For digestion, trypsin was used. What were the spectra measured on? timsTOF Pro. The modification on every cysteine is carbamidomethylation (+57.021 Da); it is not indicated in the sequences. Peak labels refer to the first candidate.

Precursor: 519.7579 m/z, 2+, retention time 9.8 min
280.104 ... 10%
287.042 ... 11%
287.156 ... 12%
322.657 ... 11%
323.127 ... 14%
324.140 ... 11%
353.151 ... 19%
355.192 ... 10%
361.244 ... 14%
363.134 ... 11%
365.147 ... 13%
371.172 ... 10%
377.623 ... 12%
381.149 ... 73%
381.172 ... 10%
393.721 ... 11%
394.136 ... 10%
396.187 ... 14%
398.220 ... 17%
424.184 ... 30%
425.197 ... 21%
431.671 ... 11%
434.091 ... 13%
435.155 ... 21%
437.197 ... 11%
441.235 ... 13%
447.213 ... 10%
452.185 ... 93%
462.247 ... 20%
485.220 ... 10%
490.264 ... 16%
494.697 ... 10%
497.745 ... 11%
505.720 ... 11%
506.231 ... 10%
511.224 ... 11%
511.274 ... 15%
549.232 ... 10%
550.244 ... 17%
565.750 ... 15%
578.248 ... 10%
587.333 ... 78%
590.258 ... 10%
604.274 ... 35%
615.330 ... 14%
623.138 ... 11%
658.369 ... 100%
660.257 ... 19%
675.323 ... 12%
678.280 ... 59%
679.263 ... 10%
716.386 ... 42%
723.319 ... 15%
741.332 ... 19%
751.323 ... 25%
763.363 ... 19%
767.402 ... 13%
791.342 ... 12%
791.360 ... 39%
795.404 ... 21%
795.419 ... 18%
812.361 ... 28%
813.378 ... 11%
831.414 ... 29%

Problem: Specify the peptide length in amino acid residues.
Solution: Its length is 10 residues.

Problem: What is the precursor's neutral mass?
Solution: The calculation (m/z − 1.00728) × 2 returns 1037.501 Da.

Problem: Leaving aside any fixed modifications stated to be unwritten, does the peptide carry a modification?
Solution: Negative.

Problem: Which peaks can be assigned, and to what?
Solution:
361.244,y3 +LTK
587.333,y5 +PE
658.369,y6 +A
795.419,y7 +H
398.220,y7^2
462.247,y9^2 +GA
381.149,b4
452.185,b5 +A
549.232,b6 +P
678.280,b7 +E
791.360,b8 +L
396.187,b8^2
363.134,b4-H2O
660.257,b7-H2O
353.151,a4
763.363,a8

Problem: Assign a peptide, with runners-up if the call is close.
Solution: DGAHAPELTK
ID confidence: firm

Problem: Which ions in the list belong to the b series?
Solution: b4, b5, b6, b7 and b8.